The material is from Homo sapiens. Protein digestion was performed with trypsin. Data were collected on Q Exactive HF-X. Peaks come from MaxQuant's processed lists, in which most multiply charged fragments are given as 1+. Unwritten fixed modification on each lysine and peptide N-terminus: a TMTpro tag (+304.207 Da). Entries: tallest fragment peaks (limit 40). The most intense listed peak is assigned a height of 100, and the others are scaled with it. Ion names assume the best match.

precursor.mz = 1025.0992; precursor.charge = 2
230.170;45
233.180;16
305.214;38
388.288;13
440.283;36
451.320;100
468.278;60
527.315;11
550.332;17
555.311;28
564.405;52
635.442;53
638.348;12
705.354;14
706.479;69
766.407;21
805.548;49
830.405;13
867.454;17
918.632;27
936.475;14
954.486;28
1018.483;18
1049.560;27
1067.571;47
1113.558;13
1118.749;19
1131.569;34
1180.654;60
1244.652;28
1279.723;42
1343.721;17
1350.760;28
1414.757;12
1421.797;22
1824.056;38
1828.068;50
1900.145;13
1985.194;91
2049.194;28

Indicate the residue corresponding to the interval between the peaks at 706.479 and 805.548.
The distance between the peaks is 99.069, which fits the residue mass of valine (V), 99.068.

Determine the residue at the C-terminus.
K, lysine.

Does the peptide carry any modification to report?
Reportable modification: yes; oxidation on M3.

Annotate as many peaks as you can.
451.320 = y1 +K; 564.405 = y2 +L; 635.442 = y3 +A; 706.479 = y4 +A; 805.548 = y5 +V; 918.632 = y6 +I; 1118.749 = y8 +SL; 468.278 = b1 +Y; 555.311 = b2 +S; 830.405 = b4 +M(ox)Q; 1018.483 = b6 +TS; 1131.569 = b7 +L; 1244.652 = b8 +I; 1343.721 = b9 +V; 1414.757 = b10 +A; 638.348 = b3-64; 766.407 = b4-64; 867.454 = b5-64; 954.486 = b6-64; 1067.571 = b7-64; 1113.558 = b7-18; 1180.654 = b8-64; 1279.723 = b9-64; 1350.760 = b10-64; 1421.797 = b11-64; 440.283 = a1; 527.315 = a2; 2049.194 = p; 305.214 = whole tag

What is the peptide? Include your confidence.
YSM(ox)QTSLIVAALK (high, 99%)

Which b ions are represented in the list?
b1, b2, b4, b6, b7, b8, b9 and b10.

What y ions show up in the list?
y1, y2, y3, y4, y5, y6 and y8.